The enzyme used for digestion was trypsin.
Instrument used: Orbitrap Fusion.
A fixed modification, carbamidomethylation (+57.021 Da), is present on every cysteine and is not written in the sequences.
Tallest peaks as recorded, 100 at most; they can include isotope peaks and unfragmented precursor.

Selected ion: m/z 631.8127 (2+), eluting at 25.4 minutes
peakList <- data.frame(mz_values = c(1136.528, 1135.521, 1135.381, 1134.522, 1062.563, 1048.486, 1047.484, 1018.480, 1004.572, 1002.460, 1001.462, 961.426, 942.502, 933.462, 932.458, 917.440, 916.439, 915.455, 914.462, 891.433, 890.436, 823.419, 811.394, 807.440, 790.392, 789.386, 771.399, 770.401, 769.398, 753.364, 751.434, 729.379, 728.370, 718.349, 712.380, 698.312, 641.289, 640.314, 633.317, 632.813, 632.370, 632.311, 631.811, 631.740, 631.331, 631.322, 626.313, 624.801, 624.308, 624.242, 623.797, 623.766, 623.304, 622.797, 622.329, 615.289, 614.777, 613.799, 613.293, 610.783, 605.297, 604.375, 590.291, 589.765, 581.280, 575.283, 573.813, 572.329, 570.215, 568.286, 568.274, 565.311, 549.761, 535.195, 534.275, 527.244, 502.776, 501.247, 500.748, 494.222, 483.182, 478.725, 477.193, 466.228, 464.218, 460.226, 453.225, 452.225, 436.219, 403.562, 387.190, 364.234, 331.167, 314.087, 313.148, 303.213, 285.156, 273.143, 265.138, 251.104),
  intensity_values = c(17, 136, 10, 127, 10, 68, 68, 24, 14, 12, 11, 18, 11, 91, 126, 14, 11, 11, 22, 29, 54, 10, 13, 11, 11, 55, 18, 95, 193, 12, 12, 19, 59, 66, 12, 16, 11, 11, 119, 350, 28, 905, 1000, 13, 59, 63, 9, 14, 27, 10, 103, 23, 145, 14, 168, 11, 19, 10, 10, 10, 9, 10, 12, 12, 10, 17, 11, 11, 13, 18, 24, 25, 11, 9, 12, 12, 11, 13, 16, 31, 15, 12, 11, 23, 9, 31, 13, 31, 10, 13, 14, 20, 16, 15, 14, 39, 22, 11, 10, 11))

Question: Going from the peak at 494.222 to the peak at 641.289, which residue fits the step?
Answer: The two peaks differ by 147.067; this matches phenylalanine (F), residue mass 147.068.

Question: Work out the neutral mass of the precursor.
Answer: It is 1261.611 Da, since (m/z − 1.00728) × 2 gives that value.

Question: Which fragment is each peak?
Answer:
452.225 → y3 +YNR
565.311 → y4 +L
622.329 → y5 +G
769.398 → y6 +F
932.458 → y7 +Y
1047.484 → y8 +D
1134.522 → y9 +S
494.222 → b4
641.289 → b5 +F
698.312 → b6 +G
811.394 → b7 +L
605.297 → y5-NH3
313.148 → b3-H2O
477.193 → b4-NH3
478.725 → b8-H2O^2
466.228 → a4
613.293 → a5
622.797 → p-H2O^2
623.304 → p-NH3^2
631.811 → p^2
483.182 → DYFG internal
453.225 → y3 isotope
632.311 → p^2 isotope
632.813 → p^2 2nd isotope
633.317 → p^2 3rd isotope
770.401 → y6 isotope
771.399 → y6 2nd isotope
933.462 → y7 isotope
1048.486 → y8 isotope
1135.521 → y9 isotope
1136.528 → y9 2nd isotope

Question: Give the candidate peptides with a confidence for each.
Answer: KSDYFGLYNR [almost certain]

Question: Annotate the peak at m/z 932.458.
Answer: Ion: y7. m/z: 932.458. Corresponds to the last 7 residues (YFGLYNR), charge 1+.

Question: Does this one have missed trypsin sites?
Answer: 1, on the C-terminal side of K1.

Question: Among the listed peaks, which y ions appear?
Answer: y3, y4, y5, y6, y7, y8 and y9.

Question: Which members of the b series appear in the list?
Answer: b4, b5, b6 and b7.